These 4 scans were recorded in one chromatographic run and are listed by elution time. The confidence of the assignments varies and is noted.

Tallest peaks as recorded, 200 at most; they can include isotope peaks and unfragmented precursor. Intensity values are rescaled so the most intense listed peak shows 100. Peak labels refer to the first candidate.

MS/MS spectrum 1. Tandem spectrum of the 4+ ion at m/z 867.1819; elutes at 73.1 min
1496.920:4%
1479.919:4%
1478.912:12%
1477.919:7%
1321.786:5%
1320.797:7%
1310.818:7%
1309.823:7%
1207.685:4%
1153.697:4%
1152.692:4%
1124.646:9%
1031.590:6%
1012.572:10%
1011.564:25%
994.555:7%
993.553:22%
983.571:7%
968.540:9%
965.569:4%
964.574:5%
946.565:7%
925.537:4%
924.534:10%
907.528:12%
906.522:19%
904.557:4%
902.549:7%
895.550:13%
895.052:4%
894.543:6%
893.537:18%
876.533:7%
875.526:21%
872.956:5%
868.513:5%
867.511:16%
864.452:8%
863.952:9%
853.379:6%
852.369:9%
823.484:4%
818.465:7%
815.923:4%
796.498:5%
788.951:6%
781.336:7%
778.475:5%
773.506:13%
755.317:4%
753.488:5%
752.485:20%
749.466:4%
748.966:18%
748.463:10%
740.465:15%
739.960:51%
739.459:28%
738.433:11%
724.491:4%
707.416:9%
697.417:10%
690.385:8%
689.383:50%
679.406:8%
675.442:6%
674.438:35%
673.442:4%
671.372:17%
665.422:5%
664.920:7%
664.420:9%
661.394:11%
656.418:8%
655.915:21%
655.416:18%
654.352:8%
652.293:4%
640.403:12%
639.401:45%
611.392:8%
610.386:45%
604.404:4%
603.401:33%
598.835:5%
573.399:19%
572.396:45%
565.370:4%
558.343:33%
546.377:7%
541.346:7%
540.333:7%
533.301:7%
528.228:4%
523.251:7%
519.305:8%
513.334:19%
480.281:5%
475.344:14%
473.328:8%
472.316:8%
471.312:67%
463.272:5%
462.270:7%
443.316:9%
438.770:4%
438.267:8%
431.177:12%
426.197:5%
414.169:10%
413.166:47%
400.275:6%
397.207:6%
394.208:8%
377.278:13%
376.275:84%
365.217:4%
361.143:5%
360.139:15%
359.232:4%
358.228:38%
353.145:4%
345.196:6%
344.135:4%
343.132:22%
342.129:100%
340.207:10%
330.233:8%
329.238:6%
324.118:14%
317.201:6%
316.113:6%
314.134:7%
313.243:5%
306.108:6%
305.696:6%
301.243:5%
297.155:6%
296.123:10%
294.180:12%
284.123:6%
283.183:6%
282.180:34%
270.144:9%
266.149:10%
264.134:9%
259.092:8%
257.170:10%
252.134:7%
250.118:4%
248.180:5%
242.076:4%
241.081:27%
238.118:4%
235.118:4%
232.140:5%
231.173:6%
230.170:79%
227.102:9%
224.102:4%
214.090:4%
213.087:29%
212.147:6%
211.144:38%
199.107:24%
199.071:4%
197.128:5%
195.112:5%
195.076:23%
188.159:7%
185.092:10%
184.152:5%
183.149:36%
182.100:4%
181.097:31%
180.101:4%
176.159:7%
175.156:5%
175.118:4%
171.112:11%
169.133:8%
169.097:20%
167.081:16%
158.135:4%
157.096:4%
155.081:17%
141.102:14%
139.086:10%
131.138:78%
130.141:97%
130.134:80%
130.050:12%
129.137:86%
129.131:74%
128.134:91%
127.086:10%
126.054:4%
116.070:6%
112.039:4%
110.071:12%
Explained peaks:
* 376.28 = y1 +K[TMT6plex]
* 513.33 = y2 +H
* 257.17 = y2++
* 610.39 = y3 +P
* 305.70 = y3++
* 358.23 = b1 +[TMT6plex]-Q
* 471.31 = b2 +L
* 639.40 = b4 +PA
* 752.49 = b5 +L
* 924.53 = b7 +DG
* 1011.56 = b8 +S
* 1124.65 = b9 +L
* 679.41 = y4-H3PO4
* 340.21 = y4-H3PO4++
* 778.48 = y5-H3PO4
* 875.53 = y6-H3PO4
* 438.27 = y6-H3PO4++
* 946.57 = y7-H3PO4
* 863.95 = y14-H3PO4++
* 906.52 = b7-H2O
* 993.55 = b8-H2O
* 1207.69 = b10-CH4SO
* 330.23 = a1
* 443.32 = a2
* 724.49 = a5
* 983.57 = a8
* 266.15 = internal PPA
* 282.18 = internal LPA
* 284.12 = internal GPE
* 296.12 = internal PES-H2O
* 297.16 = internal PAQ
* 314.13 = internal PES
* 394.21 = internal PPAQ
* 397.21 = internal PALD
* 426.20 = internal PAQE
* 523.25 = internal PPAQE
* 652.29 = internal PPAQEE
* 110.07 = imm H
* 230.17 = tag ion
* 128.13 = tag reporter
* 129.13 = tag reporter
* 129.14 = tag reporter
* 130.13 = tag reporter
* 130.14 = tag reporter
* 131.14 = tag reporter
* 231.17 = tag ion M+1
* 283.18 = internal LPA M+1
* 359.23 = b1 M+1
* 377.28 = y1 M+1
* 438.77 = y6-H3PO4++ M+1
* 472.32 = b2 M+1
* 611.39 = y3 M+1
* 640.40 = b4 M+1
* 753.49 = b5 M+1
* 864.45 = y14-H3PO4++ M+1
* 876.53 = y6-H3PO4 M+1
* 907.53 = b7-H2O M+1
* 925.54 = b7 M+1
* 994.56 = b8-H2O M+1
* 1012.57 = b8 M+1
Possible peptides:
#1 [TMT6plex]-QLPALDGSLM[Oxidation]GPESPPAQEEEAPVS[Phospho]PHK[TMT6plex] (confidence 98%)
PTMs: a TMT 6/10/11-plex tag on the N-terminus, oxidation on M10, phosphorylation on S25 and a TMT 6/10/11-plex tag on K28; Mass error: +1.3 ppm; Bond coverage: 10 of 27; Measured neutral mass: 3464.698 Da

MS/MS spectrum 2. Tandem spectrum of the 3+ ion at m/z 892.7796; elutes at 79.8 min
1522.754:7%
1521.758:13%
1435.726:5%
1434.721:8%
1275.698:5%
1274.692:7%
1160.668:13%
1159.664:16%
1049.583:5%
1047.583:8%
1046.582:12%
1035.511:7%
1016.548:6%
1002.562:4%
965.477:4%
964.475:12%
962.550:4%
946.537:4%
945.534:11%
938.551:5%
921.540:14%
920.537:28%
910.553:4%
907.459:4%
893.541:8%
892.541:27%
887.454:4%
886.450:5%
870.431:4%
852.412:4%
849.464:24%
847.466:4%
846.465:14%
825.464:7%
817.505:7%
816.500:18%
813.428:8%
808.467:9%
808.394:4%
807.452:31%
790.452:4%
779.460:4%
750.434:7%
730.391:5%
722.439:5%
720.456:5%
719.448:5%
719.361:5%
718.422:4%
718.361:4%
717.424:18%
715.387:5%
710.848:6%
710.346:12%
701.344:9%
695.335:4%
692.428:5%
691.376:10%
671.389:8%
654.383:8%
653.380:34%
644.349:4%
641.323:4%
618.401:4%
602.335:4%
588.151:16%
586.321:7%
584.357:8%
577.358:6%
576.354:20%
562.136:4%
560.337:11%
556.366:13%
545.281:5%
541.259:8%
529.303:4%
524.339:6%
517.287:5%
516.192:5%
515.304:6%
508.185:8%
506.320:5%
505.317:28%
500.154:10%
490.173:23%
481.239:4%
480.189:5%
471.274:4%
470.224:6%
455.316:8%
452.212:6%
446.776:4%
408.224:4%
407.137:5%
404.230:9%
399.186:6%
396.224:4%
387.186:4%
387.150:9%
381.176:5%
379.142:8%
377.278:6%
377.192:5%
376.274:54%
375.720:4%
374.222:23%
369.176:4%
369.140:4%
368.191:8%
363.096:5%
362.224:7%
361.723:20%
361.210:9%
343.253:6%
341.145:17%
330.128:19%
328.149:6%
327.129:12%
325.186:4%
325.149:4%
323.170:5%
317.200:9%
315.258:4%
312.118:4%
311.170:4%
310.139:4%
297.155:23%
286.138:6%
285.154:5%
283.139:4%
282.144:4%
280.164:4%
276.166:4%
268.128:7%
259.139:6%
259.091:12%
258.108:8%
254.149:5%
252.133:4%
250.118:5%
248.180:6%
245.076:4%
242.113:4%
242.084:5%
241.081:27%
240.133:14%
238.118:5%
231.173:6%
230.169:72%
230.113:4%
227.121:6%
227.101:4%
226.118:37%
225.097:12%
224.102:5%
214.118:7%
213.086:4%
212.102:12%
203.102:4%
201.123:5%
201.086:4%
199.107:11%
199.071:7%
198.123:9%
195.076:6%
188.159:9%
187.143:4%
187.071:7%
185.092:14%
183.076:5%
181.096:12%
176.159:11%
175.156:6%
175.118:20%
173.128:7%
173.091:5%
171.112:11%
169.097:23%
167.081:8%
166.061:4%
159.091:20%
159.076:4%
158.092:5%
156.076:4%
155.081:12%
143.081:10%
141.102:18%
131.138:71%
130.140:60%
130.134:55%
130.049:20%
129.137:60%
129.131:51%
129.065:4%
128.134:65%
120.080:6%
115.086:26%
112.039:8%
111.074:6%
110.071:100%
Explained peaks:
* 175.12 = y1 +R
* 276.17 = y2 +T
* 717.42 = y7
* 846.47 = y8 +E
* 945.53 = y9 +V
* 1046.58 = y10 +T
* 1159.66 = y11 +L
* 1274.69 = y12 +D
* 1434.72 = y13 +C[Carbamidomethyl]
* 1521.76 = y14 +S
* 886.45 = y16++ +IH
* 317.20 = b1 +[TMT6plex]-S
* 374.22 = b2 +G
* 471.27 = b3 +P
* 584.36 = b4 +I
* 158.09 = y1-NH3
* 259.14 = y2-NH3
* 529.30 = y5-H2O
* 653.38 = b5-H3PO4
* 750.43 = b6-H3PO4
* 807.45 = b7-H3PO4
* 920.54 = b8-H3PO4
* 710.35 = b12-H3PO4++
* 556.37 = a4
* 268.13 = internal VEG-H2O
* 286.14 = internal VEG
* 363.10 = internal SC[Carbamidomethyl]D
* 387.19 = internal TVEG
* 500.15 = internal HSC[Carbamidomethyl]D
* 110.07 = imm H
* 230.17 = tag ion
* 128.13 = tag reporter
* 129.13 = tag reporter
* 129.14 = tag reporter
* 130.13 = tag reporter
* 130.14 = tag reporter
* 131.14 = tag reporter
* 111.07 = imm H M+1
* 231.17 = tag ion M+1
* 654.38 = b5-H3PO4 M+1
* 710.85 = b12-H3PO4++ M+1
* 718.42 = y7 M+1
* 847.47 = y8 M+1
* 921.54 = b8-H3PO4 M+1
* 946.54 = y9 M+1
* 1047.58 = y10 M+1
* 1160.67 = y11 M+1
* 1275.70 = y12 M+1
* 1435.73 = y13 M+1
* 1522.75 = y14 M+1
Possible peptides:
#1 [TMT6plex]-SGPIS[Phospho]PGIHSC[Carbamidomethyl]DLTVEGLATVTR (confidence 99%)
PTMs: a TMT 6/10/11-plex tag on the N-terminus, phosphorylation on S5 and carbamidomethylation on C11; Mass error: -0.9 ppm; Bond coverage: 15 of 22; Measured neutral mass: 2675.317 Da

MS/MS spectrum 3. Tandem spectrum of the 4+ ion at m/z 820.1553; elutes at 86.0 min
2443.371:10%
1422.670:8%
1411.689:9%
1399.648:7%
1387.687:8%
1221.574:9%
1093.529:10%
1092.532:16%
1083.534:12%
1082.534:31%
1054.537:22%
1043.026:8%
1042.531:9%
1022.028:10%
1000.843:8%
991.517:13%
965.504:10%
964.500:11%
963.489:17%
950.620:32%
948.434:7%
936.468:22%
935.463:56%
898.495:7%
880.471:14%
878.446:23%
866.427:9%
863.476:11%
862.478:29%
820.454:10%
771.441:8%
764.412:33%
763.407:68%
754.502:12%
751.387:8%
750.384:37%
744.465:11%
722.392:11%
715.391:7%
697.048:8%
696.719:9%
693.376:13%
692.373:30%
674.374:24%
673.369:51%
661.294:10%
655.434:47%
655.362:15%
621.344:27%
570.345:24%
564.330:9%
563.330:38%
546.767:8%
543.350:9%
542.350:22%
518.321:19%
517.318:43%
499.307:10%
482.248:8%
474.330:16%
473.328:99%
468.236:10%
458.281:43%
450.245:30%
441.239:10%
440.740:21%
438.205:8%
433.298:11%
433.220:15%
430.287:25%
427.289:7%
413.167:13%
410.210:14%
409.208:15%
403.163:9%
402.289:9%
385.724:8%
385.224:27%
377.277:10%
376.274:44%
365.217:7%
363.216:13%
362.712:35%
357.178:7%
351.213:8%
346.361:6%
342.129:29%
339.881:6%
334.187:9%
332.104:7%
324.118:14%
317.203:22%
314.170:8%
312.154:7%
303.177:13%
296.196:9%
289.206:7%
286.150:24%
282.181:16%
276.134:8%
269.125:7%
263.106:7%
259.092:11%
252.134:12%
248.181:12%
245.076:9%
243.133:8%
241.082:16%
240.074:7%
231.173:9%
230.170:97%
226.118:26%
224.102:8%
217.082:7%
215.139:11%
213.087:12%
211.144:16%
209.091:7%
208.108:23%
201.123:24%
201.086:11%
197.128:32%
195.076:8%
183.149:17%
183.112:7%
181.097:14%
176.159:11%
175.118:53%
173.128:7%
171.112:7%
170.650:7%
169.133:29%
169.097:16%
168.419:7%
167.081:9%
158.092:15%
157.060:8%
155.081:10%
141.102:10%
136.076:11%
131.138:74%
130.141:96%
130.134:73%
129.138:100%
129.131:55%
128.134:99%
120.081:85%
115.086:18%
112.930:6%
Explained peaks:
* 175.12 = y1 +R
* 303.18 = y2 +Q
* 450.25 = y3 +F
* 563.33 = y4 +L
* 692.37 = y5 +E
* 763.41 = y6 +A
* 862.48 = y7 +V
* 991.52 = y8 +E
* 317.20 = b1 +[TMT6plex]-S
* 430.29 = b2 +L
* 517.32 = b3 +S
* 158.09 = y1-NH3
* 286.15 = y2-NH3
* 433.22 = y3-NH3
* 499.31 = b3-H2O
* 673.37 = b5-H3PO4
* 289.21 = a1
* 402.29 = a2
* 314.17 = internal AEL
* 351.21 = internal PPR
* 120.08 = imm F
* 230.17 = tag ion
* 128.13 = tag reporter
* 129.13 = tag reporter
* 129.14 = tag reporter
* 130.13 = tag reporter
* 130.14 = tag reporter
* 131.14 = tag reporter
* 231.17 = tag ion M+1
* 518.32 = b3 M+1
* 564.33 = y4 M+1
* 674.37 = b5-H3PO4 M+1
* 693.38 = y5 M+1
* 764.41 = y6 M+1
* 863.48 = y7 M+1
Possible peptides:
#1 [TMT6plex]-SLSSS[Phospho]PQAQPPRPAELSDEEVAELFQR (confidence 70%)
#2 [TMT6plex]-SLSS[Phospho]SPQAQPPRPAELSDEEVAELFQR (confidence 30%)
Measured neutral mass: 3276.592 Da

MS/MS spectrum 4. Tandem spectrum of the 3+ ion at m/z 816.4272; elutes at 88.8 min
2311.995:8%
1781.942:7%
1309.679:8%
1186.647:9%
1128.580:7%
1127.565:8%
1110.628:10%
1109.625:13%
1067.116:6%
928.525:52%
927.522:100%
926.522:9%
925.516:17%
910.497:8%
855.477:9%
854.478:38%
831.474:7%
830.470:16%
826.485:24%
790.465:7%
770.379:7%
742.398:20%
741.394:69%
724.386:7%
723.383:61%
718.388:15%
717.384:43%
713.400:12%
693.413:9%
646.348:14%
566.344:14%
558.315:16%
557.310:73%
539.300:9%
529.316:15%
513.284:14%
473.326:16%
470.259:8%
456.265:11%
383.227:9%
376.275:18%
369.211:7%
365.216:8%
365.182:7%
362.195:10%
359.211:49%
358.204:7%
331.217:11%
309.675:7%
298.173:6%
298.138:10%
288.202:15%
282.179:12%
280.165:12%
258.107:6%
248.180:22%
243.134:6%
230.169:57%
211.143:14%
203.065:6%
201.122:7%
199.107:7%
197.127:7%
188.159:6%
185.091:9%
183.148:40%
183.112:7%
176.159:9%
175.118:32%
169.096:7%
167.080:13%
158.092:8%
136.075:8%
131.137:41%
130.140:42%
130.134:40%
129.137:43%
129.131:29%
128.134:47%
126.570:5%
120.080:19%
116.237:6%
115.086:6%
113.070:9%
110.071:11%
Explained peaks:
* 175.12 = y1 +R
* 288.20 = y2 +L
* 646.35 = y5 +TQE
* 717.38 = y6 +A
* 830.47 = y7 +I
* 927.52 = y8 +P
* 359.21 = b1 +[TMT6plex]-E
* 456.27 = b2 +P
* 557.31 = b3 +T
* 741.39 = b5 +PS
* 854.48 = b6 +I
* 925.52 = b7 +A
* 1127.57 = b9 +SD
* 158.09 = y1-NH3
* 910.50 = y8-NH3
* 1109.63 = y10-H3PO4
* 539.30 = b3-H2O
* 723.38 = b5-H2O
* 1309.68 = b11-H3PO4
* 331.22 = a1
* 529.32 = a3
* 713.40 = a5
* 826.49 = a6
* 167.08 = internal PS-H2O
* 183.11 = internal SI-H2O
* 183.15 = internal LP-CO
* 185.09 = internal PS
* 199.11 = internal PT
* 201.12 = internal SI
* 203.07 = internal SD
* 211.14 = internal LP
* 243.13 = internal EL
* 258.11 = internal QE
* 280.17 = internal PSI-H2O
* 282.18 = internal PIA
* 298.17 = internal PSI
* 369.21 = internal PSIA
* 383.23 = internal PIAT
* 230.17 = tag ion
* 128.13 = tag reporter
* 129.13 = tag reporter
* 129.14 = tag reporter
* 130.13 = tag reporter
* 130.14 = tag reporter
* 131.14 = tag reporter
* 558.32 = b3 M+1
* 718.39 = y6 M+1
* 724.39 = b5-H2O M+1
* 742.40 = b5 M+1
* 831.47 = y7 M+1
* 855.48 = b6 M+1
* 926.52 = b7 M+1
* 928.53 = y8 M+1
* 1110.63 = y10-H3PO4 M+1
Possible peptides:
#1 [TMT6plex]-EPTPSIASDIS[Phospho]LPIATQELR (confidence 98%)
PTMs: a TMT 6/10/11-plex tag on the N-terminus and phosphorylation on S11; Mass error: +1.6 ppm; Bond coverage: 13 of 19; Measured neutral mass: 2446.260 Da

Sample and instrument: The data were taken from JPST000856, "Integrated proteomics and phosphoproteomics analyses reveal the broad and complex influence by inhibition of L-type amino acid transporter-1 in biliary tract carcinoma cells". Sampled organism(s): Homo sapiens. Sample conditions: strain: KKU-100; material: biliary tract cancer cells; extract: IMAC phosphopeptide enrichment. Digestion of the proteins employed trypsin. What were the spectra measured on? Q Exactive.